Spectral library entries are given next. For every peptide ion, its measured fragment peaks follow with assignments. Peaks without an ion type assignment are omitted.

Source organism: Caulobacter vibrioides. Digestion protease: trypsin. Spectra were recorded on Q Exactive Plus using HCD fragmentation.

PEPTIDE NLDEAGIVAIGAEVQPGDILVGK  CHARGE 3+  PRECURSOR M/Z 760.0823
200.14	31	a2
201.09	8	internal EA
204.13	31	y2
211.11	10	b2-NH3
228.13	29	b2
242.15	7	internal AGI
258.11	23	internal EAG
270.11	19	internal PGD
303.20	17	y3
383.19	17	internal PGDI
399.74	10	y8^2
416.29	9	y4
454.76	5	y9-H2O^2
496.28	20	internal PGDIL
529.37	7	y5
595.35	18	internal PGDILV
600.26	5	b6
695.34	5	b7-H2O
696.33	6	b7-NH3
713.35	18	b7
798.47	100	y8
812.41	10	b8
883.45	23	b9
909.52	19	y9-NH3
1025.60	10	y10
1282.70	10	y13
ID confidence: 0.99